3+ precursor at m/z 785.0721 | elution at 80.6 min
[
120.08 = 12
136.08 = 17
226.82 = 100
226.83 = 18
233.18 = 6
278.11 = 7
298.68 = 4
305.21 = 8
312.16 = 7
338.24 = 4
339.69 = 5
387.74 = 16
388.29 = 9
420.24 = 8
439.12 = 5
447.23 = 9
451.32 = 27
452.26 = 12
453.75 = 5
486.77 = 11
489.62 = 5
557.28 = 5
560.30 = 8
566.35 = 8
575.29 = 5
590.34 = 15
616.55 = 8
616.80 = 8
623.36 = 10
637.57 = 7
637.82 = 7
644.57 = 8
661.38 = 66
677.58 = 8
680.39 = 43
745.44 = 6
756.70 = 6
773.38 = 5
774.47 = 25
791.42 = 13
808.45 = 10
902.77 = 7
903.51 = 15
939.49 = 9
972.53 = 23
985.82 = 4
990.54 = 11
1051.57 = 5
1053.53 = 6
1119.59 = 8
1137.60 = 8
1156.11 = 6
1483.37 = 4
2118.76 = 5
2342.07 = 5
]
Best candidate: (+304.21)-DVAAIESFYNMQGGDK(+304.21)
Posterior probability: 0.99
Elemental formula: C91[13C]14H163N21[15N]4O33S; Monoisotopic mass: 2352.1917 Da; Intensity explained: 51%; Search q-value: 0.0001; Measured neutral mass: 2352.194 Da
Ions assigned:
[
120.08 = 12 imm F
136.08 = 17 imm Y
226.82 = 100 ?
226.83 = 18 ?
233.18 = 6 ?
278.11 = 7 internal-YN
298.68 = 4 ?
305.21 = 8 tag ion
312.16 = 7 ?
338.24 = 4 ?
339.69 = 5 ?
387.74 = 16 ?
388.29 = 9 ?
420.24 = 8 b1
439.12 = 5 ?
447.23 = 9 ?
451.32 = 27 y1
452.26 = 12 ?
453.75 = 5 ?
486.77 = 11 ?
489.62 = 5 ?
557.28 = 5 ?
560.30 = 8 ?
566.35 = 8 y2
575.29 = 5 ?
590.34 = 15 b3
616.55 = 8 ?
616.80 = 8 ?
623.36 = 10 y3
637.57 = 7 ?
637.82 = 7 ?
644.57 = 8 ?
661.38 = 66 b4
677.58 = 8 ?
680.39 = 43 y4
745.44 = 6 ?
756.70 = 6 ?
773.38 = 5 ?
774.47 = 25 b5
791.42 = 13 y5-NH3
808.45 = 10 y5
902.77 = 7 ?
903.51 = 15 b6
939.49 = 9 y6
972.53 = 23 b7-H2O
985.82 = 4 ?
990.54 = 11 b7
1051.57 = 5 ?
1053.53 = 6 y7
1119.59 = 8 b8-H2O
1137.60 = 8 b8
1156.11 = 6 ?
1483.37 = 4 ?
2118.76 = 5 ?
2342.07 = 5 ?
]

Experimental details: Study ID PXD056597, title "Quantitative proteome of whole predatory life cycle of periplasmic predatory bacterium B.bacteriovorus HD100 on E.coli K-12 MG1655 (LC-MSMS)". Species: Bdellovibrio bacteriovorus HD100. The sample: strain: HD100 and K-12 MG1655; material: cell pellet; genotype: wild type; medium: Ca/HEPES buffer. Digest: trypsin. The measurements were made on Orbitrap Fusion Lumos.